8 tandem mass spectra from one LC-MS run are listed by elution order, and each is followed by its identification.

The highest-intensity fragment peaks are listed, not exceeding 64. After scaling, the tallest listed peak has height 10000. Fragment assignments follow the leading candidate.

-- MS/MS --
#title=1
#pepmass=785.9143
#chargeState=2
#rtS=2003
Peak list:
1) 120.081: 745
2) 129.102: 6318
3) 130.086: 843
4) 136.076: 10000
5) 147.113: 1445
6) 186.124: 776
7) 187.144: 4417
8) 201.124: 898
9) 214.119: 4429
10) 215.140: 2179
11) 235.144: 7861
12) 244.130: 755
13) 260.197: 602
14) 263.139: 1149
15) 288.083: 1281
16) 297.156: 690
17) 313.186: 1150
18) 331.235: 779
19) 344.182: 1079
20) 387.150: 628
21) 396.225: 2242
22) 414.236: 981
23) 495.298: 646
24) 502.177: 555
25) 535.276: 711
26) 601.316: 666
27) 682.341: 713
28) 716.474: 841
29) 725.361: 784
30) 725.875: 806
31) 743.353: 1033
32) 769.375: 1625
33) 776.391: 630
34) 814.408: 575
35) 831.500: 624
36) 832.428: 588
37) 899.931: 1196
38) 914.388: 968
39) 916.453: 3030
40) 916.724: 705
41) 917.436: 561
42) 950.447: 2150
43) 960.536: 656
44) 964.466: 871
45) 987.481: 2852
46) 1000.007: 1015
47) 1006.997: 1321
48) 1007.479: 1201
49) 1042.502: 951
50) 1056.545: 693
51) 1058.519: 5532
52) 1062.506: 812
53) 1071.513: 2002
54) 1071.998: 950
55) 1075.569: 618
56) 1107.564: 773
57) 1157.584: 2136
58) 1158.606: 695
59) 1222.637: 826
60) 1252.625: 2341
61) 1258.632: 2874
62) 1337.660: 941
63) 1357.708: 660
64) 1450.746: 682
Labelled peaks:
mz,ion
147.113,y1 +K
535.276,y5
682.341,y6 +F
769.375,y7 +S
916.453,y8 +F
987.481,y9 +A
1058.519,y10 +A
1157.584,y11 +V
1258.632,y12 +T
1357.708,y13 +V
214.119,b2 +VN
313.186,b3 +V
414.236,b4 +T
1252.625,b12
129.102,y1-H2O
130.086,y1-NH3
201.124,y2-NH3
396.225,b4-H2O
495.298,b5-H2O
186.124,a2
120.081,Imm-F
Rank 1: VNVTVAAFSFSETAK, probability 99%
Monoisotopic mass: 1569.8039 Da | Matched intensity: 42% | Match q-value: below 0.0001 | Organism: Methanococcus maripaludis | Precursor neutral mass: 1569.814 Da

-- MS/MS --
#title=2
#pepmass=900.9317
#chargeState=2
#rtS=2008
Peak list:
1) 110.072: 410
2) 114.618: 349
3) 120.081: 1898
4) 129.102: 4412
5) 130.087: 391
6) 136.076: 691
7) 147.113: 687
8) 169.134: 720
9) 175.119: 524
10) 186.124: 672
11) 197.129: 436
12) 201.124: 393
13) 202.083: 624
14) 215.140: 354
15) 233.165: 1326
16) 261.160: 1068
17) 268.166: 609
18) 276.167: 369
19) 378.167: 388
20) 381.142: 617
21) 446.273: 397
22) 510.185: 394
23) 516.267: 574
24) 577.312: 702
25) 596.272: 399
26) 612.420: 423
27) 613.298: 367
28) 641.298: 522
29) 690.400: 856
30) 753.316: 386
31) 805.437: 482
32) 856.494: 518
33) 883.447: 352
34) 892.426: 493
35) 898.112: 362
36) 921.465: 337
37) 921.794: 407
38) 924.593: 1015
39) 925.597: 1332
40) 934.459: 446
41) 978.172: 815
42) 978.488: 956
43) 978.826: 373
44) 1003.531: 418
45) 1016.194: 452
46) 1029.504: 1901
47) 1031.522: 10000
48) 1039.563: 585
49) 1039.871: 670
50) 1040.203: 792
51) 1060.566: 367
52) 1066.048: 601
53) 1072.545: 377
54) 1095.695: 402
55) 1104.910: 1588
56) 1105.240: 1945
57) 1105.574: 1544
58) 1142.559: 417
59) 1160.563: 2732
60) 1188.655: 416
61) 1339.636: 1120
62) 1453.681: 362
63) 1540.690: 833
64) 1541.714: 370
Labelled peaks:
mz,ion
175.119,y1 +R
276.167,y2 +T
446.273,y4 +AV
577.312,y5 +M
690.400,y6 +I
805.437,y7 +D
934.459,y8 +E
1339.636,y11 +YEP(+15.99)
1453.681,y12 +N
1540.690,y13 +S
261.160,b2 +FL
1029.504,y9-H2O
233.165,a2
892.426,parent-NH3²⁺
120.081,Imm-F
136.076,Imm-Y
Rank 1: FLSNYEP(+15.99)EDIMAVTR, probability 90%; or FLSNYEPEDIM(+15.99)AVTR, probability 10%
Localization is not certain.
Monoisotopic mass: 1799.8400 Da | Matched intensity: 23% | Organism: Methanococcus maripaludis | Precursor neutral mass: 1799.849 Da

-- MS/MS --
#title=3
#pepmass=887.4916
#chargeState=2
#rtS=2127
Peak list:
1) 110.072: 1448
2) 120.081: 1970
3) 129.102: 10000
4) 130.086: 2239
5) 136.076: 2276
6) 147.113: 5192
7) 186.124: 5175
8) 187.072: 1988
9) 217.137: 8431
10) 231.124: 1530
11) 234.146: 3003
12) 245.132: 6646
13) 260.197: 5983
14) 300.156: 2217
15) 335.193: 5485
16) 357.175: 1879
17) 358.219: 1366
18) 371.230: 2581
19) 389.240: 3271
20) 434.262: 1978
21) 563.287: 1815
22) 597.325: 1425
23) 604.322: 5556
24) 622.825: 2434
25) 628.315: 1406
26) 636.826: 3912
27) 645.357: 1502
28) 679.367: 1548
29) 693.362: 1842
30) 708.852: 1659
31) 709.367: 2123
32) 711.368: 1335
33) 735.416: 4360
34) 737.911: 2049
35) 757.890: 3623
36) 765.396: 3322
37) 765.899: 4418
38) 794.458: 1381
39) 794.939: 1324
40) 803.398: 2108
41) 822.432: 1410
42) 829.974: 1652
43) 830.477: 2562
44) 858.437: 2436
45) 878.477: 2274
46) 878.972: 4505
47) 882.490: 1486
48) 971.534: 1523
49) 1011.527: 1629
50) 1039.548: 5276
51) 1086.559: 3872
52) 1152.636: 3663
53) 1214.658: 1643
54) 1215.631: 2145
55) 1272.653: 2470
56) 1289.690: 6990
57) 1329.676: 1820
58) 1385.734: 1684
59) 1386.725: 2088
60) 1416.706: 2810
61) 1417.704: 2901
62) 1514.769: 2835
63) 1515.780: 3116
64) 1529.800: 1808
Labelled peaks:
mz,ion
147.113,y1 +K
260.197,y2 +I
389.240,y3 +E
1039.548,y8
1152.636,y9 +I
1289.690,y10 +H
645.357,y10²⁺
737.911,y12²⁺ +GK
794.458,y13²⁺ +L
829.974,y14²⁺ +A
187.072,b2 +DA
300.156,b3 +L
357.175,b4 +G
735.416,b7 +KHI
882.490,b8 +F
1011.527,b9 +E
563.287,b10²⁺ +N
1272.653,b11 +F
636.826,b11²⁺
1385.734,b12 +I
693.362,b12²⁺
1514.769,b13 +E
757.890,b13²⁺
129.102,y1-H2O
130.086,y1-NH3
371.230,y3-H2O
604.322,b6-H2O
628.315,b11-NH3²⁺
878.477,parent-H2O²⁺
878.972,parent-NH3²⁺
186.124,int(GK)
110.072,Imm-H
120.081,Imm-F
830.477,y14²⁺ iso1
1515.780,b13 iso1
Rank 1: DALGKHIFENFIEIK, probability 90%
Monoisotopic mass: 1772.9461 Da | Matched intensity: 59% | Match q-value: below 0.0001 | Organism: Methanococcus maripaludis | Precursor neutral mass: 1772.969 Da

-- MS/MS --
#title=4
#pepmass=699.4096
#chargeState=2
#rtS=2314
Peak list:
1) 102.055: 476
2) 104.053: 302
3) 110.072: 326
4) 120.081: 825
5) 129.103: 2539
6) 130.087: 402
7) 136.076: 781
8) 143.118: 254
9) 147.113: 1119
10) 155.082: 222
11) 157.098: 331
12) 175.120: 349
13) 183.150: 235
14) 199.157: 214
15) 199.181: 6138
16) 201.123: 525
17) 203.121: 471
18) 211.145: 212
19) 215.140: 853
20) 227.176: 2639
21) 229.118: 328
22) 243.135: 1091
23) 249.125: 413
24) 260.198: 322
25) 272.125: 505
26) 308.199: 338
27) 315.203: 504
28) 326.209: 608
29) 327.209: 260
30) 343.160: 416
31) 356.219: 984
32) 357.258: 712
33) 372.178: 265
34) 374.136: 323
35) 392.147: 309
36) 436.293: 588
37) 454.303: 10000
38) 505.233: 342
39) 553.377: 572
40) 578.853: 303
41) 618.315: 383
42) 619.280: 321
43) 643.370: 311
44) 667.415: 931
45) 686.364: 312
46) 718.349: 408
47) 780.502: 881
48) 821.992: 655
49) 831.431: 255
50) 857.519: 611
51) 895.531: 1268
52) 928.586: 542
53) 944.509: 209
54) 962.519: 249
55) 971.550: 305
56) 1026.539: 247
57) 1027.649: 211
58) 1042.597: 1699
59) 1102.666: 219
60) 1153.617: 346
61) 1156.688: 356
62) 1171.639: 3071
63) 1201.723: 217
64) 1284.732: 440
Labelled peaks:
mz,ion
147.113,y1 +K
260.198,y2 +L
454.303,y4 +PP
553.377,y5 +V
667.415,y6 +N
780.502,y7 +I
895.531,y8 +D
1042.597,y9 +F
1171.639,y10 +E
1284.732,y11 +I
227.176,b2 +II
356.219,b3 +E
618.315,b5 +FD
944.509,b8 +INV
129.103,y1-H2O
130.087,y1-NH3
436.293,y4-H2O
199.181,a2
183.150,int(PL-CO)
201.123,int(DI-CO)
211.145,int(PL)
215.140,int(IE-CO)
229.118,int(DI)
243.135,int(IE)
308.199,int(PPL)
343.160,int(DIN)
374.136,int(EFD-H2O)
392.147,int(EFD)
505.233,int(IEFD)
102.055,Imm-E
120.081,Imm-F
Rank 1: IIEFDINVPPLK, probability 99%
Monoisotopic mass: 1396.7966 Da | Matched intensity: 77% | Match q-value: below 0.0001 | Organism: Methanococcus maripaludis | Precursor neutral mass: 1396.805 Da

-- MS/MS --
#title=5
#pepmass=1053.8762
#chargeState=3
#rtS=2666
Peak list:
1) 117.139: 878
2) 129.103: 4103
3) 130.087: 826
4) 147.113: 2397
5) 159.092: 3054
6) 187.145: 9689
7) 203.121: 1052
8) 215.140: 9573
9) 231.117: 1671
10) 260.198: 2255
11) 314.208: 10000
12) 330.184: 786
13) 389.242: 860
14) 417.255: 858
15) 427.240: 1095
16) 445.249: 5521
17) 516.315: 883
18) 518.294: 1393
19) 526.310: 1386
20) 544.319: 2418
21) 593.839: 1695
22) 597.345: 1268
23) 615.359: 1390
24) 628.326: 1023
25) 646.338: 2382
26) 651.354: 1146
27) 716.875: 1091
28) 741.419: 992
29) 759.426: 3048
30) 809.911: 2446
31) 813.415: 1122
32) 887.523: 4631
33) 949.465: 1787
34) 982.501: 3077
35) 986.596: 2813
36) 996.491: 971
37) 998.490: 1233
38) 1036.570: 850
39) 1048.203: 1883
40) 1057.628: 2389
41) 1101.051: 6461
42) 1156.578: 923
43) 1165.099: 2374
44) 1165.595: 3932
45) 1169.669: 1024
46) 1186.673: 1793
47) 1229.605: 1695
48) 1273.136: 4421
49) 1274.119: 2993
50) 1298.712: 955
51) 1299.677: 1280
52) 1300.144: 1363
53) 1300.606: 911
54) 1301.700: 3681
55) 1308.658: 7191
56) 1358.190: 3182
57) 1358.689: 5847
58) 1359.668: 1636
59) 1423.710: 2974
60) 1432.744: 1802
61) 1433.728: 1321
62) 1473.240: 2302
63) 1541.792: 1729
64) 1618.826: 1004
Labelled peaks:
mz,ion
147.113,y1 +K
260.198,y2 +L
389.242,y3 +E
646.338,y5 +QE
759.426,y6 +L
887.523,y7 +K
986.596,y8 +V
1057.628,y9 +A
1186.673,y10 +E
593.839,y10²⁺
1301.700,y11 +D
651.354,y11²⁺
1432.744,y12 +M
716.875,y12²⁺
1618.826,y13 +W
809.911,y13²⁺
1101.051,y18²⁺
1165.099,y19²⁺ +K
1229.605,y20²⁺ +E
1273.136,y21²⁺ +S
1308.658,y22²⁺ +A
1358.190,y23²⁺ +V
1423.710,y24²⁺ +M
1473.240,y25²⁺ +V
982.501,y25³⁺
215.140,b2 +TI
314.208,b3 +V
445.249,b4 +M
544.319,b5 +V
615.359,b6 +A
1169.669,b11
1298.712,b12 +E
1541.792,b14 +QD
129.103,y1-H2O
130.087,y1-NH3
628.326,y5-H2O
741.419,y6-H2O
1156.578,y19-NH3²⁺
1300.144,y22-NH3²⁺
427.240,b4-H2O
526.310,b5-H2O
597.345,b6-H2O
813.415,b8-H2O
187.145,a2
417.255,a4
1048.203,parent-NH3³⁺
203.121,int(VM-CO)
231.117,int(VM)
330.184,int(VMV)
159.092,Imm-W
1165.595,y19²⁺ iso1
1358.689,y23²⁺ iso1
Rank 1: TIVMVASEKPIEQDWMDEAVKLQEELK, probability 99%
Monoisotopic mass: 3158.5879 Da | Matched intensity: 90% | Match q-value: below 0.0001 | Organism: Methanococcus maripaludis | Precursor neutral mass: 3158.607 Da

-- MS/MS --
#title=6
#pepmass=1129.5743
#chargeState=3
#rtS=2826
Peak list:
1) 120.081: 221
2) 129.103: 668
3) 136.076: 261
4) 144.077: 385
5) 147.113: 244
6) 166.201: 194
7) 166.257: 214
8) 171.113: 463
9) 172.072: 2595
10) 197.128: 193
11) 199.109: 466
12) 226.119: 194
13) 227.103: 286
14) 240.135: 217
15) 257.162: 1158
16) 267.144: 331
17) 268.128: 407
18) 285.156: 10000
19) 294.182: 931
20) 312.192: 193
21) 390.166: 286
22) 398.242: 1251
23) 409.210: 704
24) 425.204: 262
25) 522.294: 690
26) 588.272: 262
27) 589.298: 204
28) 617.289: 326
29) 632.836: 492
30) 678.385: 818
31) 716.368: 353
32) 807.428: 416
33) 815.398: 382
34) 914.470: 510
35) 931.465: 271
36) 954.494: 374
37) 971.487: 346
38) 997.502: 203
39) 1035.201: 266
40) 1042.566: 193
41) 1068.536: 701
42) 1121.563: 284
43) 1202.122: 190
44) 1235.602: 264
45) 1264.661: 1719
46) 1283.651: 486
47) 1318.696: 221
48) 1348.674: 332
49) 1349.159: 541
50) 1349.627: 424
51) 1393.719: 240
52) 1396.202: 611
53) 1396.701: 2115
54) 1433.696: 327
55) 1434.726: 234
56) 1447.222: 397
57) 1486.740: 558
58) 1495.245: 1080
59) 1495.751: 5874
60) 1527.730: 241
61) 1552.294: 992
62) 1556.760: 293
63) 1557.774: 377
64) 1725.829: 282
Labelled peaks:
mz,ion
147.113,y1 +K
294.182,y2 +F
409.210,y3 +D
522.294,y4 +I
678.385,y6 +GV
807.428,y7 +E
954.494,y8 +F
1068.536,y9 +N
1264.661,y11 +PV
632.836,y11²⁺
1556.760,y13 +YE
1495.245,y26²⁺
172.072,b2 +NG
285.156,b3 +I
398.242,b4 +I
997.502,b18²⁺
129.103,y1-H2O
267.144,b3-H2O
268.128,b3-NH3
144.077,a2
257.162,a3
171.113,int(GI)
197.128,int(PV)
199.109,int(PT)
227.103,int(PE)
312.192,int(IPT)
390.166,int(PEY)
425.204,int(PTPE)
588.272,int(PTPEY)
120.081,Imm-F
136.076,Imm-Y
1557.774,y13 iso1
Rank 1: NGIIPTPEYGGIVKFEDYEPVNFEGVIDFK, probability 99%
Monoisotopic mass: 3385.6758 Da | Matched intensity: 61% | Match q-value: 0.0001 | Organism: Methanococcus maripaludis | Precursor neutral mass: 3385.701 Da

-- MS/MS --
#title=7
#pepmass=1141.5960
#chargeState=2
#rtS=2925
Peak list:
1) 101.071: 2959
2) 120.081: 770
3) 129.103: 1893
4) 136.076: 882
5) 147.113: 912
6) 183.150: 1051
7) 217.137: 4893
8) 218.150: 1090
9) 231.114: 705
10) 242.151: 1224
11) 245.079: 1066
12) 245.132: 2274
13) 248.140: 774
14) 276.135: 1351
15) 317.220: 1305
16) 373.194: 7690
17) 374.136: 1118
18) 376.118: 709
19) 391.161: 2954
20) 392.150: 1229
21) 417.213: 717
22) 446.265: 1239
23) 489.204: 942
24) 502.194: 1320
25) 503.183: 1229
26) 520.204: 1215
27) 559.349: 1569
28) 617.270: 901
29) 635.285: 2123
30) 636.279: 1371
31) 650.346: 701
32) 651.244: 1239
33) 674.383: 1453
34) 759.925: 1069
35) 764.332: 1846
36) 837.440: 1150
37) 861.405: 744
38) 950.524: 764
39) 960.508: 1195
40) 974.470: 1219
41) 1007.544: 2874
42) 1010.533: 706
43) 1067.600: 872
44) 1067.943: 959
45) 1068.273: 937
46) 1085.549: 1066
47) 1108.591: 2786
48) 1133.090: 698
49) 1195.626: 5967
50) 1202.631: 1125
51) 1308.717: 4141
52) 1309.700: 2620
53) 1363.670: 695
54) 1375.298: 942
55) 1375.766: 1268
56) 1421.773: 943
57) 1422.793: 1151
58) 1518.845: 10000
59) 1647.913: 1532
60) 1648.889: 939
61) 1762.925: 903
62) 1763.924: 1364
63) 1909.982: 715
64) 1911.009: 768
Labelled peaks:
mz,ion
147.113,y1 +K
218.150,y2 +A
317.220,y3 +V
446.265,y4 +E
559.349,y5 +L
674.383,y6 +D
837.440,y7 +Y
950.524,y8 +L
1007.544,y9 +G
1108.591,y10 +T
1195.626,y11 +S
1308.717,y12 +L
1421.773,y13 +I
1518.845,y14 +P
759.925,y14²⁺
1647.913,y15 +E
1762.925,y16 +D
1909.982,y17 +F
245.132,b2 +MI
373.194,b3 +Q
635.285,b5 +FD
764.332,b6 +E
974.470,b8 +PI
129.103,y1-H2O
1010.533,y18-H2O²⁺
617.270,b5-H2O
217.137,a2
1133.090,parent-NH3²⁺
242.151,int(IQ)
245.079,int(DE)
248.140,int(QF-CO)
276.135,int(QF)
374.136,int(FDE-H2O)
391.161,int(QFD)
392.150,int(FDE)
489.204,int(FDEP)
520.204,int(QFDE)
101.071,Imm-Q
120.081,Imm-F
136.076,Imm-Y
1763.924,y16 iso1
Rank 1: MIQFDEPILSTGLYDLEVAK, probability 99%
Monoisotopic mass: 2281.1552 Da | Matched intensity: 77% | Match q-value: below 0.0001 | Organism: Methanococcus maripaludis | Precursor neutral mass: 2281.177 Da

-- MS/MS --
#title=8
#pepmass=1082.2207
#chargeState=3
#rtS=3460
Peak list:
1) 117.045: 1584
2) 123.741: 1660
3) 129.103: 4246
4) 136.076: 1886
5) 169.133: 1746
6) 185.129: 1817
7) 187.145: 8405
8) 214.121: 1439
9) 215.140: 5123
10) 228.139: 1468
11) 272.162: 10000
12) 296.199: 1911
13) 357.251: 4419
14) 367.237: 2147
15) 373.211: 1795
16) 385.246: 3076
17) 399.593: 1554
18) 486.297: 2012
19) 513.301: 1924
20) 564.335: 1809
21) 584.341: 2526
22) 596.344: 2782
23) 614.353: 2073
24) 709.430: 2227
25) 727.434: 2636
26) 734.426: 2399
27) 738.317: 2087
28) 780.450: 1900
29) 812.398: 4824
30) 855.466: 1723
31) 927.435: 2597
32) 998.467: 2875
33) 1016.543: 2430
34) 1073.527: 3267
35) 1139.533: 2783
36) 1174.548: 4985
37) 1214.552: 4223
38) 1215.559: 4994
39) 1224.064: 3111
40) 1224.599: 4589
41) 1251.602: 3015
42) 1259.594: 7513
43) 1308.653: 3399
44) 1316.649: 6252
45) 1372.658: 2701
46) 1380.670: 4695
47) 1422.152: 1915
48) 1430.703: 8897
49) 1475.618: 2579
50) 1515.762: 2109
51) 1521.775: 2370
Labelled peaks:
mz,ion
812.398,y6
927.435,y7 +D
998.467,y8 +A
1214.552,y10 +SE
1475.618,y12 +NF
738.317,y12²⁺
1174.548,y20²⁺
1224.064,y21²⁺ +V
1259.594,y22²⁺ +A
1430.703,y25²⁺ +TQL
1515.762,y27²⁺ +GI
215.140,b2 +TL
272.162,b3 +G
385.246,b4 +I
486.297,b5 +T
614.353,b6 +Q
727.434,b7 +L
129.103,y1-H2O
1215.559,y21-NH3²⁺
367.237,b4-H2O
596.344,b6-H2O
709.430,b7-H2O
780.450,b8-H2O
187.145,a2
357.251,a4
185.129,int(LA)
214.121,int(VN)
136.076,Imm-Y
Rank 1: TLGITQLAVAINKMDTVNFSEADYNEMKK, probability 90%
Monoisotopic mass: 3243.6156 Da | Matched intensity: 64% | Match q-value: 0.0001 | Organism: Methanococcus maripaludis | Precursor neutral mass: 3243.640 Da

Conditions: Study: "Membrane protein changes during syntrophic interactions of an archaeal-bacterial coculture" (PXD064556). The study covers Nitratidesulfovibrio vulgaris str. Hildenborough and Methanococcus maripaludis S2. The sample: treatment: monoculture; material: whole cells; medium: CCMA medium, anaerobic, 37 °C; time: stationary phase. Proteins were subjected to digestion with trypsin. Mass spectrometer Orbitrap Exploris 480, fragmentation HCD.